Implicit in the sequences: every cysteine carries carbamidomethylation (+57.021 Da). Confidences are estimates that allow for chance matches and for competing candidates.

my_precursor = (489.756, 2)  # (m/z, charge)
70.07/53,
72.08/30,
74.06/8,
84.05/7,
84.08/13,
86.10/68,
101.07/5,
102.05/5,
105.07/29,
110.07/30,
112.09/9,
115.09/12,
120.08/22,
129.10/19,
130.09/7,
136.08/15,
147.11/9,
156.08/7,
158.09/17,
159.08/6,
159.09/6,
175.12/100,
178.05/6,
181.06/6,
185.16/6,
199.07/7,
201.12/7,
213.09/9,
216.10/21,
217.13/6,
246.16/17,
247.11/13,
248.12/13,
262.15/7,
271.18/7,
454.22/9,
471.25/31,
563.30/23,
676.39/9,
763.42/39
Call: SQSLGSMLR
Probability: 99%
Modified residues: none; Monoisotopic mass: 977.4964 Da; Explained intensity: 45%; Protein's organism: Streptomyces rimosus; Measured neutral mass: 977.497 Da; Order not shown by the fragments: S1-Q2, G5-L8
Annotated peaks:
* 84.05 = immonium Q-17
* 86.10 = immonium L/I
* 101.07 = immonium Q
* 112.09 = immonium R-17
* 158.09 = y1-17
* 175.12 = y1
* 199.07 = b2-17
* 201.12 = int. SL
* 216.10 = b2
* 271.18 = y2-17
* 563.30 = y5
* 676.39 = y6
* 763.42 = y7

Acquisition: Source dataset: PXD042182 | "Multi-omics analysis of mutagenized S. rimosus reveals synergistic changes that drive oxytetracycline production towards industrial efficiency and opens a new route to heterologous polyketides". Sampled organism(s): Streptomyces rimosus subsp. rimosus. The sample: material: cells. The proteins underwent trypsin digestion. MS/MS acquired on Q Exactive HF. These are deconvoluted peaks, so an ion of higher charge, the precursor included, can appear at its 1+ m/z.